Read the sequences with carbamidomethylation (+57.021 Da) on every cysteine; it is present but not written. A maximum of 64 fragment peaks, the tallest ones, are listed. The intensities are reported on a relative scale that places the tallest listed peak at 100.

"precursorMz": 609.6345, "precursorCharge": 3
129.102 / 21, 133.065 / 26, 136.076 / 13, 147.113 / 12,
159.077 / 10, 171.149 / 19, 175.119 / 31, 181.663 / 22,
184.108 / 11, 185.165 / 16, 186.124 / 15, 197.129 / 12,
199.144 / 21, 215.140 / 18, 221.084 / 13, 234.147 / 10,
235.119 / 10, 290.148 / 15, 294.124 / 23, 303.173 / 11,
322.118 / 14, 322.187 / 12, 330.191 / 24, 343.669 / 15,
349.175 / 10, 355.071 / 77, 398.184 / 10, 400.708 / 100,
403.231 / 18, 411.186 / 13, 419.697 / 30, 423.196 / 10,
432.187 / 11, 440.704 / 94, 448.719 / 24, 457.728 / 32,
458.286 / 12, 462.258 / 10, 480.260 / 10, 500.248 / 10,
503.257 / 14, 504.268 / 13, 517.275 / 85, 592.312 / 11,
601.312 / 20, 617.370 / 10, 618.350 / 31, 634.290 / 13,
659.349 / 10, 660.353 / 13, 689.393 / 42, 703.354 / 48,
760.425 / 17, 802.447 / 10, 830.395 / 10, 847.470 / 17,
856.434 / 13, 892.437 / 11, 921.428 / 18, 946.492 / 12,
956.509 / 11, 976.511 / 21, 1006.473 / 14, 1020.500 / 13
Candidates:
- HPGGTTTQTDAAAGVLDSK | 90%
Mods: none
Monoisotopic mass: 1825.8806 Da
Share of listed intensity explained: 14%
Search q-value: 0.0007
Source protein: ESX-1 secretion-associated protein EspG1 (espG1, P96210)
Taxon: Mycobacterium tuberculosis
Order not fixed by the main ion series: H1-P2, G3-T9, D10-A11, G14-V15
Fragment matches: y1-18 = 129.102, y1 = 147.113, y2 = 234.147, b2 = 235.119, y3 = 349.175, y4 = 462.258, y6 = 618.350, b7-18 = 634.290, y7 = 689.393, y8 = 760.425, y10 = 946.492

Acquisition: Sample origin: Mycobacterium tuberculosis H37Rv. The study uses induction of the ribosome-stalling toxin VapC4 in Mycobacterium tuberculosis to find newly synthesized proteins and help annotate open reading frames. A vapC4 expression plasmid was induced (or not) with anhydrotetracycline in a parental strain and a vapBC4 deletion strain, and nascent proteins were labelled and enriched. The digestion used trypsin. Analysis was carried out on Orbitrap Eclipse.